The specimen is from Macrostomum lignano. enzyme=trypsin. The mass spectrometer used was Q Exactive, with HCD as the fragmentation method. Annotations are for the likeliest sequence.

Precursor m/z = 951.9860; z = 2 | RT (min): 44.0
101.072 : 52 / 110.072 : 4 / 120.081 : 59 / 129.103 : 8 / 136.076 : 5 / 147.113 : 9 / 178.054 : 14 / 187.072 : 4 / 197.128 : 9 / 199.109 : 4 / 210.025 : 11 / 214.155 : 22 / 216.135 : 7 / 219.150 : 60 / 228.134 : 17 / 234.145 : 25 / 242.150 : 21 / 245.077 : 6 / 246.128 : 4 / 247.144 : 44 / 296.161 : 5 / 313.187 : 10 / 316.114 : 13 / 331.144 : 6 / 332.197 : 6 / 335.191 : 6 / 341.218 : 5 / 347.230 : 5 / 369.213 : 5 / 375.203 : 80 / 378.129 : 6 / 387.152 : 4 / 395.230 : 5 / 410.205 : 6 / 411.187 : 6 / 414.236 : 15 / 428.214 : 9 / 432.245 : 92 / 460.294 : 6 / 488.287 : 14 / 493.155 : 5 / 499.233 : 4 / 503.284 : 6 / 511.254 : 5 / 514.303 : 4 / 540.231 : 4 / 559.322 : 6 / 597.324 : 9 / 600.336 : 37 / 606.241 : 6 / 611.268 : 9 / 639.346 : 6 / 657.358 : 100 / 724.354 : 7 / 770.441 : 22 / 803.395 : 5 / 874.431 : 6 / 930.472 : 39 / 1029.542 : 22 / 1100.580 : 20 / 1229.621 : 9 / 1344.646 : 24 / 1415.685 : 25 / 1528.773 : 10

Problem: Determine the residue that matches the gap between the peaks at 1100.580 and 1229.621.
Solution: They sit 129.041 apart, and that matches glutamate (E) (residue mass 129.043).

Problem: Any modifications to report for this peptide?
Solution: Yes, specifically carbamidomethylation on C10.

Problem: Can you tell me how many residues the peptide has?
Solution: It contains 18 residues.

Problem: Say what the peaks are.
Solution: 101.072 = imm Q | 120.081 = imm F | 129.103 = y1-H2O+ | 147.113 = y1+ | 187.072 = int. AD | 199.109 = int. PT | 214.155 = int. QL-CO | 216.135 = y2-H2O+ | 219.150 = a2+ | 228.134 = int. VQ | 234.145 = y2+ | 242.150 = int. QL | 245.077 = int. DE | 247.144 = b2+ | 313.187 = int. QLA | 316.114 = int. ADE | 331.144 = int. AVC(+57.02) | 335.191 = y3+ | 341.218 = int. VQL | 375.203 = b3+ | 387.152 = int. ADEA | 414.236 = y4-H2O+ | 428.214 = int. QLAD | 432.245 = y4+ | 460.294 = a4+ | 488.287 = b4+ | 503.284 = y5+ | 559.322 = b5+ | 600.336 = y6+ | 639.346 = y7-H2O+ | 657.358 = y7+ | 770.441 = y8+ | 803.395 = b7+ | 874.431 = b8+ | 930.472 = y9+ | 1029.542 = y10+ | 1100.580 = y11+ | 1229.621 = y12+ | 1344.646 = y13+ | 1415.685 = y14+ | 1528.773 = y15+

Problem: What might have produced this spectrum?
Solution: FVQLADEAVC(+57.02)IGPAPTSK
P(correct): 99%
Runners-up: none in contention

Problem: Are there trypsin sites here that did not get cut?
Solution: None present.

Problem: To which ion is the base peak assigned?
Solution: It is y7+ at m/z 657.358: the last 7 residues (GPAPTSK), charge 1+.

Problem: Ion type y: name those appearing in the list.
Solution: y1, y2, y3, y4, y5, y6, y7, y8, y9, y10, y11, y12, y13, y14 and y15.